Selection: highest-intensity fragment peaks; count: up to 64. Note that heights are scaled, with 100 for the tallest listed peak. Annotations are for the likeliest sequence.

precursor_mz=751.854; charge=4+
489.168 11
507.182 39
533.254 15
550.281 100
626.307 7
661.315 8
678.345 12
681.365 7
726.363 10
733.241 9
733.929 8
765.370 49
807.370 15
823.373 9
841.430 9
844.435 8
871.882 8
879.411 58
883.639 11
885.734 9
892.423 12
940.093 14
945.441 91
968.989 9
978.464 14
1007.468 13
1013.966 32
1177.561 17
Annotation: y4 = 550.281; y5 +Q = 678.345; y6 +S = 765.370; y7 +N = 879.411; y8 +V = 978.464; y24+++ = 945.441; b8 = 892.423; b11 +GLD = 1177.561; b18++ = 1013.966; y4-NH3 = 533.254; y5-NH3 = 661.315
Hits: {"AVYECLRGGLDFTKDDENVNSQPFMR": 0.90}
Modifications: none
Chemical formula: C129H198N36O43S2
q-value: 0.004
Neutral mass: 3003.387 Da

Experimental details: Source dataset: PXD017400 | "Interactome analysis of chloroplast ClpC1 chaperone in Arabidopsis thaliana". Organism: Arabidopsis thaliana. Recorded for this sample: material: rosette leaf, StrepTactin affinity eluate. Digestion of the proteins employed trypsin. What were the spectra measured on? Q Exactive.